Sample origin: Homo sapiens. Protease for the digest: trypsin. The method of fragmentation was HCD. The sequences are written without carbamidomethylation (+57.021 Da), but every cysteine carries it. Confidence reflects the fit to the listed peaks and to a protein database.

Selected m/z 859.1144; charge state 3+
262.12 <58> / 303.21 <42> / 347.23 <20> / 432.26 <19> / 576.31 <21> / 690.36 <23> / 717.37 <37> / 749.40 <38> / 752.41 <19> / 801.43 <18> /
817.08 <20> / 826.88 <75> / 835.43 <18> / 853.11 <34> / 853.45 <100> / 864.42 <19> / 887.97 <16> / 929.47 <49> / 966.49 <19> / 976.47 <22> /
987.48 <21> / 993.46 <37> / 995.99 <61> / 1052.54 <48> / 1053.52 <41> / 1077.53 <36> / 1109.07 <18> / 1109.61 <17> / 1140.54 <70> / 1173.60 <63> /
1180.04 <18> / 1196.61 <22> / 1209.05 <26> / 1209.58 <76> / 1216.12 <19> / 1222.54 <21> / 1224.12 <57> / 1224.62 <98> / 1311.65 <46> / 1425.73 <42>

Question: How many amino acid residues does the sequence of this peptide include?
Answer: Peptide length = 22 residues.

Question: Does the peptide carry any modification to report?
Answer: None.

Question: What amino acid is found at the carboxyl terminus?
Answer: K (lysine).

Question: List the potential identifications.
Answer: KTEIISEVNHLDNDKSIEYTVK 0.99

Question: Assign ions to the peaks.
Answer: 347.23 is y3+, 576.31 is b10++, 690.36 is b12++, 752.41 is y6+, 801.43 is b7+, 853.11 is precursor-H2O+++, 853.45 is precursor-NH3+++, 887.97 is y15++, 987.48 is y17-NH3++, 995.99 is y17++, 1052.54 is y18++, 1109.07 is y19++, 1173.60 is y20++, 1196.61 is y10+, 1224.12 is y21++, 1311.65 is y11+

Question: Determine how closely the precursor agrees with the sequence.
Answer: Referenced to the computed m/z of 859.1132, the error is +1.4 ppm.

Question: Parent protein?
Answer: Shugoshin 2 (SGO2, Q562F6), residues 719 to 740.

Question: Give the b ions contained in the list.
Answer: b7, b10 and b12.

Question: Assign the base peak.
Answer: The signal at m/z 853.45 is annotated precursor-NH3+++: the whole peptide after loss of ammonia.